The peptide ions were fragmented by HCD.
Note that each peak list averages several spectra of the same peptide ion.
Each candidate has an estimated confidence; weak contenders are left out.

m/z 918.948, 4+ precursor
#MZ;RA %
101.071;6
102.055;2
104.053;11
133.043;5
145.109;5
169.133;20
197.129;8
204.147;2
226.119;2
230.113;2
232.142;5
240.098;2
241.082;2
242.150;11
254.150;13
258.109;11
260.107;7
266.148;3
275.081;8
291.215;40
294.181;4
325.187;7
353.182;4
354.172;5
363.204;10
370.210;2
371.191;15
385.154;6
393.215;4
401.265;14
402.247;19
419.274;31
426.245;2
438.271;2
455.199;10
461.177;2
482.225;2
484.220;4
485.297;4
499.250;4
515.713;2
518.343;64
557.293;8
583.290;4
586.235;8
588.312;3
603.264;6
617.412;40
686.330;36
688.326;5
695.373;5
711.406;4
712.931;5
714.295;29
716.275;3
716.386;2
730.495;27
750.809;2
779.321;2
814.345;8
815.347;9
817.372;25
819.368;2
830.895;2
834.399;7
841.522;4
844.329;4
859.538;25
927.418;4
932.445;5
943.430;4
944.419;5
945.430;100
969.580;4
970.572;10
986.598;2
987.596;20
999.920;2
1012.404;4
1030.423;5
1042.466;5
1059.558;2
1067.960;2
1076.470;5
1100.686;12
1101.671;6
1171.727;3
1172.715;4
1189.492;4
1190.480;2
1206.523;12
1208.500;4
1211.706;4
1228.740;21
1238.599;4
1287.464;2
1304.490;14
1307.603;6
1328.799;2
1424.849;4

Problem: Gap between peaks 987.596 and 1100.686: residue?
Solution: The spacing of 113.090 matches leucine or isoleucine (L/I), whose residue mass is 113.084.

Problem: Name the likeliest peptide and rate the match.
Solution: [iTRAQ4plex]-SPPMEMQPPVS[Phospho]PQQSEC[Carbamidomethyl]NPVGALQELVVQK[iTRAQ4plex] (confidence 0.90); or [iTRAQ4plex]-SPPMEMQPPVSPQQS[Phospho]EC[Carbamidomethyl]NPVGALQELVVQK[iTRAQ4plex] (confidence 0.05)

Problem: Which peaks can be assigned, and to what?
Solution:
291.215 y1
419.274 y2
518.343 y3
617.412 y4
730.495 y5
859.538 y6
987.596 y7
1100.686 y8
1171.727 y9
1228.740 y10
1424.849 y12
712.931 y12++
232.142 b1
426.245 b3
557.293 b4
686.330 b5
817.372 b6
945.430 b7
1238.599 b10
401.265 y2-H2O
402.247 y2-NH3
841.522 y6-H2O
969.580 y7-H2O
970.572 y7-NH3
485.297 y7-H2O++
1211.706 y10-NH3
927.418 b7-H2O
204.147 a1
169.133 internal-PV-CO
197.129 internal-PV
226.119 internal-QP
230.113 internal-QE-CO
240.098 internal-QE-H2O
242.150 internal-LQ
254.150 internal-PVG
258.109 internal-QE
260.107 internal-MQ
275.081 internal-C[Carbamidomethyl]N
294.181 internal-PPV
325.187 internal-PVGA
353.182 internal-LQE-H2O
354.172 internal-PQQ
370.210 internal-GALQ
371.191 internal-LQE
438.271 internal-PVGAL
455.199 internal-PPME
461.177 internal-PPVS[Phospho]
586.235 internal-PPMEM
714.295 internal-PPMEMQ
101.071 immonium Q
102.055 immonium E
104.053 immonium M
133.043 immonium C(cam)
145.109 whole tag
1101.671 y8 isotope
1172.715 y9 isotope

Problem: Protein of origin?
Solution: RISC-loading complex subunit TARBP2 (Tarbp2, P97473), residues 141 to 170.

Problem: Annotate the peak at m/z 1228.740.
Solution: m/z 1228.740 is identified as y10, representing the last 10 residues (GALQELVVQK), charge 1+.